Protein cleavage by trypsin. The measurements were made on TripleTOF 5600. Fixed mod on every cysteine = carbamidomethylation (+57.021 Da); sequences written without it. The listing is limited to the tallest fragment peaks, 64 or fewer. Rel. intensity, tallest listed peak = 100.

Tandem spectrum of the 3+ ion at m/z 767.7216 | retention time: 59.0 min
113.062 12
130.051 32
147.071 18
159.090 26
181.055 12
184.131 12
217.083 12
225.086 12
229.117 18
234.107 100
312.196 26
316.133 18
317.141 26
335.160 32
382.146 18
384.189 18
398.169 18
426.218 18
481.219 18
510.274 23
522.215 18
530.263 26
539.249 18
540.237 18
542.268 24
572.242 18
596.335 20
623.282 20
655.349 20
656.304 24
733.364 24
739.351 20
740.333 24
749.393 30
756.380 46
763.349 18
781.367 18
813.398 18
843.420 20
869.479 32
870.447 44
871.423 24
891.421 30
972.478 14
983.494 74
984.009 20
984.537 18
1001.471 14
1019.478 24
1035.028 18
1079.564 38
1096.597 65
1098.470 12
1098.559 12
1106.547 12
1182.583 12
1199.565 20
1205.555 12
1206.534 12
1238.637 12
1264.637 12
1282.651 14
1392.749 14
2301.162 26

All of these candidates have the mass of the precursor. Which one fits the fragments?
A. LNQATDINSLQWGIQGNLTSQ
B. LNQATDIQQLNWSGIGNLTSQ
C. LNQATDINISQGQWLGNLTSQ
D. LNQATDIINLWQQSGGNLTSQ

Option D: LNQATDIINLWQQSGGNLTSQ. Matching the b and y ions to the spectrum gives 5 for A, 4 for B, 6 for C and 12 for D.

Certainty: almost certain
Peaks accounted for:
y1: 147.071
y2: 234.107
y3: 335.160
y8: 763.349
y9: 891.421
y10: 1019.478
y11: 1205.555
b7: 756.380
b8: 869.479
b9: 983.494
b10: 1096.597
b11: 1282.651
y1-NH3: 130.051
y2-NH3: 217.083
y3-H2O: 317.141
y10-H2O: 1001.471
b5-H2O: 510.274
b7-NH3: 739.351
b10-NH3: 1079.564
b11-H2O: 1264.637
b12-H2O: 1392.749
precursor: 2301.162
DI internal: 229.117
NLWQ internal: 542.268
immonium W: 159.090